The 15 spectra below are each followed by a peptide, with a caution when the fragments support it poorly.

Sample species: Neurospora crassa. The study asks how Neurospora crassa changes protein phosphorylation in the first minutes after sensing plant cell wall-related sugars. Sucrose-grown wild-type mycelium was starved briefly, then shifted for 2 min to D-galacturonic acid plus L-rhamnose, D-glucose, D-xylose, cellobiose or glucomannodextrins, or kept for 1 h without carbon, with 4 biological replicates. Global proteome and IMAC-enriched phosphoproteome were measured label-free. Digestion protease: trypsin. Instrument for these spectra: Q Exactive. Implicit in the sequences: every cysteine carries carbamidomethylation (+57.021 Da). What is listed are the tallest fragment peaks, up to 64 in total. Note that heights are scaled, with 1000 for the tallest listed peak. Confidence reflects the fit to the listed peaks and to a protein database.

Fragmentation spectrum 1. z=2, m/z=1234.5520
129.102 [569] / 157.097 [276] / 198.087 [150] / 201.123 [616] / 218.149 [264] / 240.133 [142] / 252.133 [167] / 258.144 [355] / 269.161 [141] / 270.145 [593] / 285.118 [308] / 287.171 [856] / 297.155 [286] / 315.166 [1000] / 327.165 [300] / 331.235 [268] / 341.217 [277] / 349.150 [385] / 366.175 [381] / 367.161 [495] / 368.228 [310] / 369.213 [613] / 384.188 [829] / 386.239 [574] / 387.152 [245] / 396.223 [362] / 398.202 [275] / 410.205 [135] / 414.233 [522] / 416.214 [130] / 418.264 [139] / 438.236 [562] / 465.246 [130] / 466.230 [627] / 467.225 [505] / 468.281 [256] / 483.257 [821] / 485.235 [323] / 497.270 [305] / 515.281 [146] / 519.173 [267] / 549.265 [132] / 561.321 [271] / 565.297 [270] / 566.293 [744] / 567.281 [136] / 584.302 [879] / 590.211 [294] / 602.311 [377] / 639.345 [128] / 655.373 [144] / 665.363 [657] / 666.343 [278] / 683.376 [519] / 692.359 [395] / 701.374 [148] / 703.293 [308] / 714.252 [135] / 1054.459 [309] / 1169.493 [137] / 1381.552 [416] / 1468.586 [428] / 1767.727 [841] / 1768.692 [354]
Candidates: {"GTGVVTSVPSDSPDDCAMMTELAK": "very strong"}
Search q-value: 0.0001; Organism: Neurospora crassa; Observed mass: 2467.089 Da
Fragment ions:
315.166: b4
584.302: b7-H2O
287.171: a4
1767.727: y16
201.123: y2-NH3
386.239: a5
129.102: y1-H2O
414.233: b5
683.376: b8-H2O
1468.586: y13
1381.552: y12
692.359: y6
602.311: b7
396.223: b5-H2O
258.144: int(TGV)
1054.459: y9
497.270: b6-H2O
297.155: b4-H2O
561.321: y5
331.235: y3
218.149: y2
387.152: int(PSDS)
198.087: b3-H2O
701.374: b8
515.281: b6
240.133: int(TGV-H2O)
1169.493: y10

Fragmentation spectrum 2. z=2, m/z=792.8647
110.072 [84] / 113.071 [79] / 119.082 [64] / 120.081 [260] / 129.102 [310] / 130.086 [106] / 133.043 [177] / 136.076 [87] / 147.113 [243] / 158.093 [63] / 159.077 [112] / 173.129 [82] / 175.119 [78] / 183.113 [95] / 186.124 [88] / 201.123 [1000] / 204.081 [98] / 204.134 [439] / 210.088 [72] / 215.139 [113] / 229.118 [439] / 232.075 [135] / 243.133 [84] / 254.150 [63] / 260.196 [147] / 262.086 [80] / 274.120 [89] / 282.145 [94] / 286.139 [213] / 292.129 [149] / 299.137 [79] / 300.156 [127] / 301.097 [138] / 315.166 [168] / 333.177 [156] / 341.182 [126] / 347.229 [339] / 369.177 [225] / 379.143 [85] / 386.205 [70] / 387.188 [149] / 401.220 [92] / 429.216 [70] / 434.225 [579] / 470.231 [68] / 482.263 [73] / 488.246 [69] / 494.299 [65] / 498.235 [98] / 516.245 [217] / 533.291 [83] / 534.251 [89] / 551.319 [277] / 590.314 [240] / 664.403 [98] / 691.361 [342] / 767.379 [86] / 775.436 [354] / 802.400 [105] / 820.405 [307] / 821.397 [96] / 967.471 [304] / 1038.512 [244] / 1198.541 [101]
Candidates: {"DLGTCAFETGVTEGK": "very strong"}
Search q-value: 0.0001; Organism: Neurospora crassa; Observed mass: 1583.715 Da
Fragment ions:
201.123: a2
434.225: y4
229.118: b2
204.134: y2
691.361: y7
129.102: y1-H2O
820.405: y8
967.471: y9
120.081: immonium F
1038.512: y10
147.113: y1
590.314: y6
369.177: b4-H2O
286.139: b3
133.043: immonium C(cam)
315.166: y3-H2O
333.177: y3
387.188: b4
232.075: int(CA)
159.077: int(GT)
130.086: y1-NH3
802.400: y8-H2O
1198.541: y11
204.081: int(CA-CO)
186.124: y2-H2O
379.143: int(CAF)
533.291: y5
262.086: int(TC)

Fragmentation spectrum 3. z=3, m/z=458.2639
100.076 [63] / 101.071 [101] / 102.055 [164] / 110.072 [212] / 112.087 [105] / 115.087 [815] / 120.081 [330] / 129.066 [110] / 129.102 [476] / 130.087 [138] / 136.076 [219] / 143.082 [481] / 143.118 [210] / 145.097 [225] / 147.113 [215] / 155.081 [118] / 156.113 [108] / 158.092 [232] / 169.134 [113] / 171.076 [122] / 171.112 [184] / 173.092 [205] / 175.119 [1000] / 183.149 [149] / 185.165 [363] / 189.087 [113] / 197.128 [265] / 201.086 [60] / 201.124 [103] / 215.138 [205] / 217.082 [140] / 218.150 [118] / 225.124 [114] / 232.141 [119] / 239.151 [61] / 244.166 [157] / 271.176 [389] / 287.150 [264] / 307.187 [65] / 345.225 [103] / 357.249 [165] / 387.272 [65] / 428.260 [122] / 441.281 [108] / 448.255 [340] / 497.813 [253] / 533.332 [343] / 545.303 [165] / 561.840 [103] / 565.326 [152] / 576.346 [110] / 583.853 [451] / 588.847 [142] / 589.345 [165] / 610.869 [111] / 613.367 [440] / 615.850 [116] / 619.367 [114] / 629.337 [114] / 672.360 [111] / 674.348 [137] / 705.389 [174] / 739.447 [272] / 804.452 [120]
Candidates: {"AATAVRPITGM(ox)LR": "strong"}
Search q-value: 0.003; Organism: Neurospora crassa; Observed mass: 1371.770 Da
Fragment ions:
175.119: y1
115.087: a2
143.082: b2
583.853: y11-CH4SO²⁺
271.176: y2-NH3
533.332: y10-CH4SO²⁺
739.447: y7-CH4SO
158.092: y1-NH3
565.326: y10²⁺
428.260: y4-CH4SO
615.850: y11²⁺
629.337: int(PITGM(ox)L)
112.087: immonium R-NH3

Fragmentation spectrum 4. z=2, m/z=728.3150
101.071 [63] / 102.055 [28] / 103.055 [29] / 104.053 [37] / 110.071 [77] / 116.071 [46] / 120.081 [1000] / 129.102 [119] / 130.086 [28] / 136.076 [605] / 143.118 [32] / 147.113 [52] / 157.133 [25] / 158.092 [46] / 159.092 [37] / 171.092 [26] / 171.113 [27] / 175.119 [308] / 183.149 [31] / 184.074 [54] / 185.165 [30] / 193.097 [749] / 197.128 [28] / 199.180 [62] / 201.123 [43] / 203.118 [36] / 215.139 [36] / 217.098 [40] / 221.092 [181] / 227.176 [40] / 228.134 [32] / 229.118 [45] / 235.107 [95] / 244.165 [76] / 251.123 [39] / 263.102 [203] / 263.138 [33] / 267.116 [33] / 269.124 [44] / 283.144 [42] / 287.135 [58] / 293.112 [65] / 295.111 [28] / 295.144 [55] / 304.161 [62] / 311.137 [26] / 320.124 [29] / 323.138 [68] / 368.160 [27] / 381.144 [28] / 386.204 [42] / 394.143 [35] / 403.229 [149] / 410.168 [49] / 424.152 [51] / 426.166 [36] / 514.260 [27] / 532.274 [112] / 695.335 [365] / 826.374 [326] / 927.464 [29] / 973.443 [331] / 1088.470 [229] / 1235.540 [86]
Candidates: {"GYFDFMYEVER": "very strong"}
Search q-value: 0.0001; Organism: Neurospora crassa; Observed mass: 1454.615 Da
Fragment ions:
120.081: immonium F
193.097: a2
136.076: immonium Y
695.335: y5
973.443: y7
826.374: y6
175.119: y1
1088.470: y8
263.102: int(FD)
221.092: b2
403.229: y3
532.274: y4
235.107: int(FD-CO)
1235.540: y9
293.112: int(YE)
304.161: y2
287.135: y2-NH3
424.152: int(MYE)
410.168: int(FDF)
158.092: y1-NH3
229.118: int(EV)
201.123: int(EV-CO)
283.144: int(YF-CO)
386.204: y3-NH3
104.053: immonium M
426.166: int(YFD)
394.143: int(DFM)
267.116: int(MY-CO)
295.111: int(MY)
102.055: immonium E
368.160: b3
514.260: y4-H2O
311.137: int(YF)

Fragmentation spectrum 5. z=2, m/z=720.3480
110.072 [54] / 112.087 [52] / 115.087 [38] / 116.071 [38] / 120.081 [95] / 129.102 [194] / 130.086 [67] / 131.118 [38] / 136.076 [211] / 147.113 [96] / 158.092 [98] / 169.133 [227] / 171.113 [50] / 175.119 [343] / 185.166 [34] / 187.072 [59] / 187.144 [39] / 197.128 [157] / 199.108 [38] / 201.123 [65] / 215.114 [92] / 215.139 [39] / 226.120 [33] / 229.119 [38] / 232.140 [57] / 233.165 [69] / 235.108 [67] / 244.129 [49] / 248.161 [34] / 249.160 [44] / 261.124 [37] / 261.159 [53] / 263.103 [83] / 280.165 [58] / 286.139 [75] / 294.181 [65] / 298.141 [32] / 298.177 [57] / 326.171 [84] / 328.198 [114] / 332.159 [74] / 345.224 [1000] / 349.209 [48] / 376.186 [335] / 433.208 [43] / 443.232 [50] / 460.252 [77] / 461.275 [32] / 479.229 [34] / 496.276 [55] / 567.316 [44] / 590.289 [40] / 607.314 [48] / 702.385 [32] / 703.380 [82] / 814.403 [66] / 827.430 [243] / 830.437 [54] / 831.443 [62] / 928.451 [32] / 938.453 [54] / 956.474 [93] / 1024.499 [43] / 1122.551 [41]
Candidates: {"ADTPVEPYAFTTK": "strong"}
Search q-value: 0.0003; Organism: Neurospora crassa; Observed mass: 1438.681 Da
Fragment ions:
827.430: y7
136.076: immonium Y
129.102: y1-H2O
147.113: y1
120.081: immonium F
956.474: y8
130.086: y1-NH3
187.072: b2
496.276: y4
349.209: y3
567.316: y5
248.161: y2

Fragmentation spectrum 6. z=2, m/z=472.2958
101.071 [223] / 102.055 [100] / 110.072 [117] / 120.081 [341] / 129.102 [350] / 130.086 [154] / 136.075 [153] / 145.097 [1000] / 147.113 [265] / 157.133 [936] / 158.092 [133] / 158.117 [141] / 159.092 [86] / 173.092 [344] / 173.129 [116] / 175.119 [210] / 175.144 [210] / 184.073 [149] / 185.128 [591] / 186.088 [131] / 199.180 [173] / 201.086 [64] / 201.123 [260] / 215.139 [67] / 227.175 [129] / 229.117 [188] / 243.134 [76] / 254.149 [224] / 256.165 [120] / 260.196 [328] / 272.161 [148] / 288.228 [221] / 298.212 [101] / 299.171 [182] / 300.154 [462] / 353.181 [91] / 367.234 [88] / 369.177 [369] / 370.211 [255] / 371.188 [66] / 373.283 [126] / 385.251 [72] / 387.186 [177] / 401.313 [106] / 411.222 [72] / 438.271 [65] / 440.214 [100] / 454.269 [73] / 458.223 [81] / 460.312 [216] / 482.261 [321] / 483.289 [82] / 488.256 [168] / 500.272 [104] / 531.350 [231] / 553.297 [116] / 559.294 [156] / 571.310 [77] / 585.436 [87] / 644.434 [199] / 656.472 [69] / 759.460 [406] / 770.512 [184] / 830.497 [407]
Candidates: {"IADLASLLK": "very strong"}
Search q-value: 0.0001; Organism: Neurospora crassa; Observed mass: 942.577 Da
Fragment ions:
157.133: a2
185.128: b2
300.154: b3
830.497: y8
759.460: y7
129.102: y1-H2O
260.196: y2
147.113: y1
531.350: y5
460.312: y4
644.434: y6
387.186: int(DLAS)
130.086: y1-NH3
272.161: a3
373.283: y3
553.297: b6-H2O
571.310: b6

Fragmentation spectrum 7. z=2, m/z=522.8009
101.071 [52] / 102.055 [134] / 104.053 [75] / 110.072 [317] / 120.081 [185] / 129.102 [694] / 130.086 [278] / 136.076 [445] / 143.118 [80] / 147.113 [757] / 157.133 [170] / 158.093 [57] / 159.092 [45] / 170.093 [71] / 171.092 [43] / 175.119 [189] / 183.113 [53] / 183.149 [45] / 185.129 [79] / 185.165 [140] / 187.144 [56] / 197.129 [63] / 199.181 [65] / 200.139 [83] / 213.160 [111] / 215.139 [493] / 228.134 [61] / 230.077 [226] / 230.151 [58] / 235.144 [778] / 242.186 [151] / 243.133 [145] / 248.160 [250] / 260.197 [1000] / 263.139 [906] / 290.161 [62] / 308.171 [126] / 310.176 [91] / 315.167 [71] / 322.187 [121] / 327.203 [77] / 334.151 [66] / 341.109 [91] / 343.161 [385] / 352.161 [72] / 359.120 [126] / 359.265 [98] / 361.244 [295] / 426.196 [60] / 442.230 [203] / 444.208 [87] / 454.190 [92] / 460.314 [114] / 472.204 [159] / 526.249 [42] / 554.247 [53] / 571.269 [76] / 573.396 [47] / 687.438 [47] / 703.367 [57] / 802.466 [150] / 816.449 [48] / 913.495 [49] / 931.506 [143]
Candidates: {"IEDNLVITK": "very strong"}
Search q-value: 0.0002; Organism: Neurospora crassa; Observed mass: 1043.587 Da
Fragment ions:
147.113: y1
129.102: y1-H2O
215.139: a2
343.161: int(DNL)
361.244: y3
130.086: y1-NH3
248.160: y2
442.230: int(DNLV)
472.204: b4
802.466: y7
243.133: b2
931.506: y8
102.055: immonium E
359.120: int(EDN)
460.314: y4
454.190: b4-H2O
341.109: int(EDN-H2O)
444.208: a4
327.203: int(NLV)
230.151: y2-H2O
913.495: y8-H2O
687.438: y6
573.396: y5

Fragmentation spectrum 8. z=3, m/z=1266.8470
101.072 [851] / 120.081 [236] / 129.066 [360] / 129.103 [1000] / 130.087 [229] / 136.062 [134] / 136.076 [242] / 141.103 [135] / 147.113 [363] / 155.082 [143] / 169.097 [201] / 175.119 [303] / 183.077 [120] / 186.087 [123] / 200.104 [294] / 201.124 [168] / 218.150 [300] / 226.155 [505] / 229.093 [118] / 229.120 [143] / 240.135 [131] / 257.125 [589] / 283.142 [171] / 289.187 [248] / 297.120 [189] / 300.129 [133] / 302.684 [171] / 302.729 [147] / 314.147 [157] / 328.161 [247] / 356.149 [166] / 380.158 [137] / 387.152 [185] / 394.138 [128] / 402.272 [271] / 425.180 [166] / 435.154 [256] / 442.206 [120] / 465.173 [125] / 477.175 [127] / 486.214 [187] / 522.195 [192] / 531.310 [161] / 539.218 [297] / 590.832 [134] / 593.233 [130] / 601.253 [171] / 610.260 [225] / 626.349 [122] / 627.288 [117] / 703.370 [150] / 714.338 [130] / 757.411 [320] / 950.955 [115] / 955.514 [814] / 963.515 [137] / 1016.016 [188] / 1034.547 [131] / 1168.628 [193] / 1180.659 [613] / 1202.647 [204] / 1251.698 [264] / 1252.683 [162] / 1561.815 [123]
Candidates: {"GAQANNATES(ph)GDEDDDAS(ph)DVDYFAPKPTPEELAAK": "weak", "GAQANNAT(ph)ESGDEDDDAS(ph)DVDYFAPKPTPEELAAK": "very weak", "GAQANNAT(ph)ES(ph)GDEDDDASDVDYFAPKPTPEELAAK": "very weak"}
The peaks do not settle the modification site.
Organism: Neurospora crassa; Observed mass: 3797.519 Da
Fragment ions under the best match:
129.103: y1-H2O
101.072: a2
955.514: y9
1180.659: y11
257.125: b3
226.155: int(PK)
147.113: y1
129.066: b2
757.411: y7
218.150: y2
539.218: b6-NH3
200.104: int(AQ)
402.272: y4
1251.698: y12
289.187: y3
328.161: b4
136.076: immonium Y
120.081: immonium F
130.087: y1-NH3
610.260: b7-NH3
169.097: int(AP)
1016.016: y19-H3PO4²⁺
201.124: y2-NH3
425.180: b5-NH3
531.310: y5
314.147: int(QAN)
141.103: int(AP-CO)
590.832: y11²⁺
300.129: int(ANN)
186.087: int(AN)
1561.815: y14
626.349: y12²⁺
442.206: b5
229.093: int(NN)
627.288: b7

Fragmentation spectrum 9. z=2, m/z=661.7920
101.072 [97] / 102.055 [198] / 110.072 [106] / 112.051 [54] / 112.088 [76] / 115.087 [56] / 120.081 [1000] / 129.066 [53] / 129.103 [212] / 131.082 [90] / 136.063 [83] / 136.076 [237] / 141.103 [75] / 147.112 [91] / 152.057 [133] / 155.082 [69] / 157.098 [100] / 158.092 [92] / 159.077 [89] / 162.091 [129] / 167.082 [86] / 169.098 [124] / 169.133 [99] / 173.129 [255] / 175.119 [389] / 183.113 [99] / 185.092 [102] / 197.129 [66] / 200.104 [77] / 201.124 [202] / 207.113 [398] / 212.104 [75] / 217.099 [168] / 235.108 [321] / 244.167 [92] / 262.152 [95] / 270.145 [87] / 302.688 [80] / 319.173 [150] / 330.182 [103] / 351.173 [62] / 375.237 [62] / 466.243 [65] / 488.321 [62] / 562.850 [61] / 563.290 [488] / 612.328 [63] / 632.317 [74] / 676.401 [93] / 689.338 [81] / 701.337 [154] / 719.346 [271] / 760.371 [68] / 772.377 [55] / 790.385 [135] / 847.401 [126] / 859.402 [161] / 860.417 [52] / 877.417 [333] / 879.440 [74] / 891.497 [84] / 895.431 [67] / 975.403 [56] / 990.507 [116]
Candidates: {"FSLSASS(ph)PFGSR": "strong", "FSLSAS(ph)SPFGSR": "very weak"}
The peaks do not settle the modification site.
Organism: Neurospora crassa; Observed mass: 1321.569 Da
Fragment ions under the best match:
120.081: immonium F
563.290: y5
207.113: a2
175.119: y1
877.417: y9-H3PO4
235.108: b2
719.346: y7-H3PO4
173.129: int(SL-CO)
201.124: int(SL)
217.099: b2-H2O
319.173: y3
790.385: y8-H3PO4
990.507: y10-H3PO4
330.182: b3-H2O
183.113: int(SL-H2O)
262.152: y2
158.092: y1-NH3
131.082: int(SA-CO)
159.077: int(SA)
112.088: immonium R-NH3
632.317: y6-H3PO4
466.243: y4
975.403: y9

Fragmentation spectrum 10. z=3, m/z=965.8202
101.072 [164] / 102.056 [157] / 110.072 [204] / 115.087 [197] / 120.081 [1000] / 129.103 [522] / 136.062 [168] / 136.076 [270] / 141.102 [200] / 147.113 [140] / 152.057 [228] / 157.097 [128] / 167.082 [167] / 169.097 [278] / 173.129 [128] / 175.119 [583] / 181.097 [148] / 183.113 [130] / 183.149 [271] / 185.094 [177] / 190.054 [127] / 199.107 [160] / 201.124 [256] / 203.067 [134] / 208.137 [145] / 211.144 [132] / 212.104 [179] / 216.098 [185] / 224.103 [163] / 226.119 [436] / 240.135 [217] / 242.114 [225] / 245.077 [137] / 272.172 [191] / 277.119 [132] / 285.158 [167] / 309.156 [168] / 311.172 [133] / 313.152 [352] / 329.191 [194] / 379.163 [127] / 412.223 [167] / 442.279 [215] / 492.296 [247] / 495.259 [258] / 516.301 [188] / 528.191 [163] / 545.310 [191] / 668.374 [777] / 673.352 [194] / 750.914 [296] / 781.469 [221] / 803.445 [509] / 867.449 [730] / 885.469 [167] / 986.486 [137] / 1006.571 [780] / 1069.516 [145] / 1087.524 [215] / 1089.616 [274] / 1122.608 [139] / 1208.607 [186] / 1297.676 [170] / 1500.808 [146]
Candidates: {"KSQIDTPSETPLPSGAVT(ph)PQLPELGPR": "strong"}
Organism: Neurospora crassa; Observed mass: 2894.439 Da
Fragment ions:
1006.571: y9
668.374: y6
175.119: y1
313.152: int(PSGA)
750.914: y15-H3PO4²⁺
1089.616: y10-H3PO4
242.114: int(PSG)
442.279: y4
1087.524: b10
329.191: y3
673.352: b6
545.310: y10-H3PO4²⁺
272.172: y2
216.098: int(SGA)
1297.676: b12
412.223: int(PSGAV)
101.072: immonium Q
224.103: int(PSG-H2O)
199.107: b2-NH3
102.056: immonium E
1500.808: y15-H3PO4
1069.516: b10-H2O
986.486: b9

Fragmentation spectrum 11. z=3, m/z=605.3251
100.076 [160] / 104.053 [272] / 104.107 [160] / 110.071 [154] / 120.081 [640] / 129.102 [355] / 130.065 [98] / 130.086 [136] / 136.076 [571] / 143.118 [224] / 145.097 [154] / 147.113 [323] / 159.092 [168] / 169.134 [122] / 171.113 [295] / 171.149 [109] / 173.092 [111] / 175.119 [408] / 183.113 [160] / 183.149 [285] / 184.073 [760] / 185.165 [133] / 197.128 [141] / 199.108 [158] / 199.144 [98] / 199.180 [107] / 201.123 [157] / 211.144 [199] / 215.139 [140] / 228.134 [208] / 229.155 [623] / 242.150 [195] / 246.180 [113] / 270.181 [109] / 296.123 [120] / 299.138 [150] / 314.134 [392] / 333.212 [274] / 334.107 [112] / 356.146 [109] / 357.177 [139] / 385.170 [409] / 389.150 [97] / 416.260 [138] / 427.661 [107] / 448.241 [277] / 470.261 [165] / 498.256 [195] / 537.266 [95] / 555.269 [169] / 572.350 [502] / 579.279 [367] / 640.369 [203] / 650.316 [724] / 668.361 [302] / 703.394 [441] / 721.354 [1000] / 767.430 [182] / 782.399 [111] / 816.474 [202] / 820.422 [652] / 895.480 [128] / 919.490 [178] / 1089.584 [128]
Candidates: {"AGVPTDALGLVVAAMDSVK": "strong"}
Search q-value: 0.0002; Organism: Neurospora crassa; Observed mass: 1812.953 Da
Fragment ions:
721.354: y7
650.316: y6
820.422: y8
229.155: y2-NH3
385.170: int(PTDA)
314.134: int(PTD)
579.279: y5
129.102: y1-H2O
147.113: y1
448.241: y4
333.212: y3
104.053: immonium M
228.134: b3
242.150: int(ALG)
498.256: int(PTDAL)
919.490: y9
357.177: int(DALG)
130.086: y1-NH3
1089.584: y11
895.480: b10
296.123: int(PTD-H2O)
246.180: y2
334.107: int(MDS)
782.399: b9
270.181: int(GLV)
389.150: int(AAMD)

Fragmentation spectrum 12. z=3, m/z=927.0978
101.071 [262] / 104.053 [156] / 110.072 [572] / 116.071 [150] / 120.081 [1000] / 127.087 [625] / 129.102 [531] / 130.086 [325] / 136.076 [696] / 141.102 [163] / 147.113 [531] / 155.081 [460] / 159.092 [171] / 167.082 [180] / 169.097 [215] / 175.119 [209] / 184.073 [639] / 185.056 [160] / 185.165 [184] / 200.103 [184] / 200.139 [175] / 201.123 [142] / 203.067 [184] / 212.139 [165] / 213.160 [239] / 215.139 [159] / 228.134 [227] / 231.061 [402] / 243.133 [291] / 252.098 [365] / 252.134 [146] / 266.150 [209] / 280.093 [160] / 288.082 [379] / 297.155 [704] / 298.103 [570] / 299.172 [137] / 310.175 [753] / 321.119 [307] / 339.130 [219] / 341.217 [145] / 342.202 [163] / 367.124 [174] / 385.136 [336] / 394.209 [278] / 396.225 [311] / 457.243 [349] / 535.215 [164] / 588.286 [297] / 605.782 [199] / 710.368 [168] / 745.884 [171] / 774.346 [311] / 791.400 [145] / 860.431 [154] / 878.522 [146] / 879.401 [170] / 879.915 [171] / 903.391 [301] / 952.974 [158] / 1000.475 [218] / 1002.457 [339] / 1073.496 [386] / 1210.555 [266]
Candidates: {"DDGPPAQVLELGTFEHAVEGEMFYK": "very strong"}
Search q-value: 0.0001; Organism: Neurospora crassa; Observed mass: 2778.272 Da
Fragment ions:
120.081: immonium F
310.175: y2
297.155: int(PAQ)
136.076: immonium Y
127.087: int(GP-CO)
110.072: immonium H
129.102: y1-H2O
147.113: y1
155.081: int(GP)
231.061: b2
1073.496: y9
288.082: b3
457.243: y3
1002.457: y8
385.136: b4
130.086: y1-NH3
774.346: y6
396.225: int(PAQV)
903.391: y7
588.286: y4
243.133: int(LE)
394.209: int(PPAQ)
1210.555: y10
101.071: immonium Q
213.160: int(VL)
228.134: int(QV)
1000.475: y17²⁺
169.097: int(PA)
266.150: int(PPA)
605.782: y10²⁺
203.067: a2
185.165: int(VL-CO)
200.103: int(AQ)
200.139: int(QV-CO)
367.124: b4-H2O
879.401: y15²⁺
535.215: b6-H2O
342.202: int(VLE)
141.102: int(PA-CO)
215.139: int(LE-CO)
104.053: immonium M
252.134: int(GPP)
341.217: int(QVL)
299.172: int(AQV)

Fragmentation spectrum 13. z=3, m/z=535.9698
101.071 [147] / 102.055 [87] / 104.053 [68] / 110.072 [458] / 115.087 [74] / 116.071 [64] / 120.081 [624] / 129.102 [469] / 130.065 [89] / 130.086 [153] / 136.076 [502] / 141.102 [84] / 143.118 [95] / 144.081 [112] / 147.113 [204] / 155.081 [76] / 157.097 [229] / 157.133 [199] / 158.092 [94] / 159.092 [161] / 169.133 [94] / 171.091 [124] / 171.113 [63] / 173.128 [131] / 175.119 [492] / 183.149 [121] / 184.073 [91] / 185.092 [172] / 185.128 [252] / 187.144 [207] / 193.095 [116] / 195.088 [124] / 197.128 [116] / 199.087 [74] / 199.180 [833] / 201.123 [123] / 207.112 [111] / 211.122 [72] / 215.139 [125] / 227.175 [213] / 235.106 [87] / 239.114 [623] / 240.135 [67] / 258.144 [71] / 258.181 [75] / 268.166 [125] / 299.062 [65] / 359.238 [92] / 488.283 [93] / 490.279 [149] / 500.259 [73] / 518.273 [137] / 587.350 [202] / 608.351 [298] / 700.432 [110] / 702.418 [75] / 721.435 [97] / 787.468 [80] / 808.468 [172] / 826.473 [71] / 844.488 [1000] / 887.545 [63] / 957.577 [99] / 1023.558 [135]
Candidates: {"SPATLLSQSLAAYKR": "strong"}
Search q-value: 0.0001; Organism: Neurospora crassa; Observed mass: 1604.888 Da
Fragment ions:
136.076: immonium Y
175.119: y1
608.351: y5
157.097: a2
808.468: y7
185.092: b2
101.071: immonium Q
1023.558: y9
721.435: y6
158.092: y1-NH3

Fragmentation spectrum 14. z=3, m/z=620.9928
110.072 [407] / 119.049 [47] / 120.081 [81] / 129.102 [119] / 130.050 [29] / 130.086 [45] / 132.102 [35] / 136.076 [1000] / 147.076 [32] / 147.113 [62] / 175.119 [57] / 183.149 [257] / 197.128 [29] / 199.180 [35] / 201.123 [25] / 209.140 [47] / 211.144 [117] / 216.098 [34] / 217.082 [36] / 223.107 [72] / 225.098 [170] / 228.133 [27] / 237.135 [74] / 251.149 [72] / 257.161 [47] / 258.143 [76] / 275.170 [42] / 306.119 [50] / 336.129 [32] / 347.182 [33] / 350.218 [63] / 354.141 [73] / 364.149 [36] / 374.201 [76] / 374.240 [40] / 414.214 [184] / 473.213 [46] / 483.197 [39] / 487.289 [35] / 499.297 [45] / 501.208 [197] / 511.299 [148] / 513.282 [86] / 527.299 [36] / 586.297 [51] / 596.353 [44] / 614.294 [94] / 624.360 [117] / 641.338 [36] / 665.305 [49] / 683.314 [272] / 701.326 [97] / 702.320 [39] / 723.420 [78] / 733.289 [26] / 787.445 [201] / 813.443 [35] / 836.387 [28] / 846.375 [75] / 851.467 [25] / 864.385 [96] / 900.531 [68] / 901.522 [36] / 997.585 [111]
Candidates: {"HSEFISYPIYLHVQK": "very strong"}
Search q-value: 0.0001; Organism: Neurospora crassa; Observed mass: 1859.957 Da
Fragment ions:
136.076: immonium Y
110.072: immonium H
683.314: b6-H2O
183.149: int(PI-CO)
787.445: y6
501.208: b4
414.214: int(YLH)
225.098: b2
511.299: y4
129.102: y1-H2O
211.144: int(PI)
997.585: y8
701.326: b6
864.385: b7
614.294: b5
513.282: int(YLHV)
120.081: immonium F
723.420: int(PIYLHV)
258.143: y2-NH3
846.375: b7-H2O
237.135: int(HV)
354.141: b3
251.149: int(LH)
900.531: y7
350.218: int(LHV)
147.113: y1
586.297: a5
209.140: int(HV-CO)
257.161: y2-H2O
473.213: a4
499.297: y8²⁺
130.086: y1-NH3
275.170: y2
374.240: y3
483.197: b4-H2O
217.082: int(SE)
527.299: int(IYLH)
364.149: int(SEF)
487.289: int(PIYL)
336.129: b3-H2O
228.133: int(VQ)
201.123: int(IS)

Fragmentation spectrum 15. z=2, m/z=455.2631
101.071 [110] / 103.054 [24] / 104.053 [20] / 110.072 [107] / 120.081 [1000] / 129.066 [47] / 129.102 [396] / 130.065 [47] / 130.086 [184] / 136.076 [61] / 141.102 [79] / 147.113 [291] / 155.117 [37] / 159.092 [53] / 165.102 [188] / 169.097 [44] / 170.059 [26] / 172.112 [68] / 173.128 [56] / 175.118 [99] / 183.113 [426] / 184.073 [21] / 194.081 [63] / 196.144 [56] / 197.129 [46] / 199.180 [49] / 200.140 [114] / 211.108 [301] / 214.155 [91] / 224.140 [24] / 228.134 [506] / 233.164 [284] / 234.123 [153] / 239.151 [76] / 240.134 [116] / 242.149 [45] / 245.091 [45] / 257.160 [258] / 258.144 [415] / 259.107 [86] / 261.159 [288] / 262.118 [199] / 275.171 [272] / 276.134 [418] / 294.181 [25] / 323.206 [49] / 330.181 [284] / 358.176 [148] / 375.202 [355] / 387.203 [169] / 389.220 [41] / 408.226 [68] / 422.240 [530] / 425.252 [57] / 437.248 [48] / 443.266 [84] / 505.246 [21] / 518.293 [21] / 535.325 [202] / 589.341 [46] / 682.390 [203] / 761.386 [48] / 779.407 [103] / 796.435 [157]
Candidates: {"LNFLFQK": "very strong"}
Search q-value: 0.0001; Organism: Neurospora crassa; Observed mass: 908.512 Da
Fragment ions:
120.081: immonium F
422.240: y3
228.134: b2
276.134: int(FQ)
258.144: y2-NH3
129.102: y1-H2O
375.202: b3
211.108: b2-NH3
147.113: y1
261.159: int(FL)
233.164: int(FL-CO)
275.171: y2
257.160: y2-H2O
682.390: y5
535.325: y4
262.118: int(NF)
130.086: y1-NH3
796.435: y6
234.123: int(NF-CO)
358.176: b3-NH3
200.140: a2
101.071: immonium Q
779.407: y6-NH3
408.226: int(FLF)
389.220: int(LFQ)
518.293: y4-NH3